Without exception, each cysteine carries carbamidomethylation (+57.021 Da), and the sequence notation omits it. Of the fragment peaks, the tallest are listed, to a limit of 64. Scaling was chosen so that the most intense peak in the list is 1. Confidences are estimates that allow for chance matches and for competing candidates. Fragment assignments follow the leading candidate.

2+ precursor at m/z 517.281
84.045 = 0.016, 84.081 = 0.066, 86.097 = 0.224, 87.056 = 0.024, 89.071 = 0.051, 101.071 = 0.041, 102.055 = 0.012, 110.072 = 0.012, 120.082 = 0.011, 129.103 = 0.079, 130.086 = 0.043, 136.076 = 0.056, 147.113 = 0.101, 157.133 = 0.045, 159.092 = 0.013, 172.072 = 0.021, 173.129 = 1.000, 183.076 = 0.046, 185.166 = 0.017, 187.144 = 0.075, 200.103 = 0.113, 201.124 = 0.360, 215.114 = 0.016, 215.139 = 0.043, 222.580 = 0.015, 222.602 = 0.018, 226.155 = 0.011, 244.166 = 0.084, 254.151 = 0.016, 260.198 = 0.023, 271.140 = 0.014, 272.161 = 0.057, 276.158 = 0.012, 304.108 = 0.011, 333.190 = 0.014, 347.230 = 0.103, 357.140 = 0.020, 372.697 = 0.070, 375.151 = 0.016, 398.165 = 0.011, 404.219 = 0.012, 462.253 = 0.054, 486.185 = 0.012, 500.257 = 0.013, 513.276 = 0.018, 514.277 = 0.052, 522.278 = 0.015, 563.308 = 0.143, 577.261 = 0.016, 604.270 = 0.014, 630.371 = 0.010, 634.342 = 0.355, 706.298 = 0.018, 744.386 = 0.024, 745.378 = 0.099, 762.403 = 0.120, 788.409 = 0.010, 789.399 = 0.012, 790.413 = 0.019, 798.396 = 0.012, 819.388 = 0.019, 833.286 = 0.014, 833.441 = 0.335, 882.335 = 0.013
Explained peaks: 147.113 is y1+; 260.198 is y2+; 347.230 is y3+; 462.253 is y4+; 563.308 is y5+; 634.342 is y6+; 762.403 is y7+; 833.441 is y8+; 201.124 is b2+; 272.161 is b3+; 129.103 is y1-H2O+; 130.086 is y1-NH3+; 744.386 is y7-H2O+; 745.378 is y7-NH3+; 372.697 is y7-H2O++; 254.151 is b3-H2O+; 173.129 is a2+; 244.166 is a3+; 200.103 is int(AQ); 271.140 is int(AQA); 375.151 is int(ATDS); 84.045 is imm(Q-NH3); 84.081 is imm(K-NH3); 86.097 is imm(L/I); 101.071 is imm(Q)
Sequence: SLAQATDSIK - high, 99%
Chemical formula: C43H76N12O17 | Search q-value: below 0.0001 | Stretches of unproven order: S1-L2

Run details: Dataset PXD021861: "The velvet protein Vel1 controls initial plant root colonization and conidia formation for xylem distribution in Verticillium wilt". organism=Verticillium dahliae JR2. Sample conditions: strain: JR2; material: mycelium; medium: potato dextrose medium; time: 72 h growth; extract: GFP-Trap affinity pull-down. The sample was digested using trypsin. The instrument was Q Exactive HF. Fragments with a clear isotope pattern were recalculated as singly charged ions.